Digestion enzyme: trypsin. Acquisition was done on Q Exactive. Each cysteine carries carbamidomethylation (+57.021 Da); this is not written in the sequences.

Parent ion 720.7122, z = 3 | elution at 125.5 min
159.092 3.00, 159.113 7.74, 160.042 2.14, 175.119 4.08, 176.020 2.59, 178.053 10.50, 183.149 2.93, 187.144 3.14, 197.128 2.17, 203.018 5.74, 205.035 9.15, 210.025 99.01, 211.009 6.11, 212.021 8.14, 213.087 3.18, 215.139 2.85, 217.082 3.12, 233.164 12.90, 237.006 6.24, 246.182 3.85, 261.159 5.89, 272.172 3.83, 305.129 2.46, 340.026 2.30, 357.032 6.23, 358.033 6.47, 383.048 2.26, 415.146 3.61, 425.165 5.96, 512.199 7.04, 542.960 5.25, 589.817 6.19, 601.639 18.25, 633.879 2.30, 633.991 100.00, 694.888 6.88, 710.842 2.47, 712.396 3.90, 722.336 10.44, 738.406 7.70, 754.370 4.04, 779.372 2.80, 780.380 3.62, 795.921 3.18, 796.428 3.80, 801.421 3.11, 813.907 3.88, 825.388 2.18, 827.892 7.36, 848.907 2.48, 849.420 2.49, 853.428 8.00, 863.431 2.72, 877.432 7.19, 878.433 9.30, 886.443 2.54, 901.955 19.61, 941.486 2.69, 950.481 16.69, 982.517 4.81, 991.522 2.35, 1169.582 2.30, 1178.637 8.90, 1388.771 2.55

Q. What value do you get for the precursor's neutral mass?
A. Neutral mass: 2159.115 Da; formula: (m/z − 1.00728) × 3.

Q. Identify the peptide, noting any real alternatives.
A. LFPPDDSPLPVSSRVCFVK (prob. 0.99)

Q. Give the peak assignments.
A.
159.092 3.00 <n/a>, 159.113 7.74 <n/a>, 160.042 2.14 <n/a>, 175.119 4.08 <n/a>, 176.020 2.59 <n/a>, 178.053 10.50 <n/a>, 183.149 2.93 <n/a>, 187.144 3.14 <n/a>, 197.128 2.17 <y3++>, 203.018 5.74 <n/a>, 205.035 9.15 <n/a>, 210.025 99.01 <n/a>, 211.009 6.11 <n/a>, 212.021 8.14 <n/a>, 213.087 3.18 <n/a>, 215.139 2.85 <n/a>, 217.082 3.12 <n/a>, 233.164 12.90 <a2>, 237.006 6.24 <n/a>, 246.182 3.85 <y2>, 261.159 5.89 <b2>, 272.172 3.83 <n/a>, 305.129 2.46 <n/a>, 340.026 2.30 <n/a>, 357.032 6.23 <n/a>, 358.033 6.47 <n/a>, 383.048 2.26 <n/a>, 415.146 3.61 <int PDDS>, 425.165 5.96 <int PPDD>, 512.199 7.04 <int PPDDS>, 542.960 5.25 <n/a>, 589.817 6.19 <y10++>, 601.639 18.25 <y16+++>, 633.879 2.30 <n/a>, 633.991 100.00 <y17+++>, 694.888 6.88 <y12++>, 710.842 2.47 <n/a>, 712.396 3.90 <n/a>, 722.336 10.44 <n/a>, 738.406 7.70 <y13++>, 754.370 4.04 <n/a>, 779.372 2.80 <n/a>, 780.380 3.62 <n/a>, 795.921 3.18 <y14++>, 796.428 3.80 <y14++ 13C>, 801.421 3.11 <n/a>, 813.907 3.88 <n/a>, 825.388 2.18 <n/a>, 827.892 7.36 <n/a>, 848.907 2.48 <n/a>, 849.420 2.49 <n/a>, 853.428 8.00 <y15++>, 863.431 2.72 <n/a>, 877.432 7.19 <n/a>, 878.433 9.30 <n/a>, 886.443 2.54 <n/a>, 901.955 19.61 <y16++>, 941.486 2.69 <y17-H2O++>, 950.481 16.69 <y17++>, 982.517 4.81 <y8>, 991.522 2.35 <n/a>, 1169.582 2.30 <n/a>, 1178.637 8.90 <y10>, 1388.771 2.55 <y12>